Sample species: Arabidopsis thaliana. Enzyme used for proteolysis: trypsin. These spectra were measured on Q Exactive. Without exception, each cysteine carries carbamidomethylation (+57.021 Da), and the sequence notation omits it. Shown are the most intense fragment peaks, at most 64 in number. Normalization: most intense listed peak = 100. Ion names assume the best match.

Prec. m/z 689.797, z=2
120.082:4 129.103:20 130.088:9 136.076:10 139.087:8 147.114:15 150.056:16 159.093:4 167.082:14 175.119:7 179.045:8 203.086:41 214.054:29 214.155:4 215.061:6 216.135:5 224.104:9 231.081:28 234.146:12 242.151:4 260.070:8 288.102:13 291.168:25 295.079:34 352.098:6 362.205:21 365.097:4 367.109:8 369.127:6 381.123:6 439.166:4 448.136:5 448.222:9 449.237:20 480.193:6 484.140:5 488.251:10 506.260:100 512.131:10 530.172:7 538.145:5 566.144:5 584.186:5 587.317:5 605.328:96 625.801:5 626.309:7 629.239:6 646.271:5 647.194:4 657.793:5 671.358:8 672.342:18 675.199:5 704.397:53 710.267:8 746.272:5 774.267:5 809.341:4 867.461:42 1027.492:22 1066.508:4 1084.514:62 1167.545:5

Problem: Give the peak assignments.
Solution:
mz,ion
147.114,y1
234.146,y2
291.168,y3
362.205,y4
449.237,y5
506.260,y6
605.328,y7
704.397,y8
867.461,y9
1027.492,y10
1084.514,y11
295.079,b2
352.098,b3
512.131,b4
675.199,b5
774.267,b6
129.103,y1-18
130.088,y1-17
216.135,y2-18
488.251,y6-18
587.317,y7-18
1066.508,y11-18
1167.545,y12-64
231.081,b2-64
288.102,b3-64
448.136,b4-64
710.267,b6-64
809.341,b7-64
484.140,a4
746.272,a6
657.793,prec-64^2
365.097,internal-M[Oxidation]GC
381.123,internal-GCY
480.193,internal-GCYV
136.076,imm. Y

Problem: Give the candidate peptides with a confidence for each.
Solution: M[Oxidation]M[Oxidation]GCYVVGSAGSK (99%)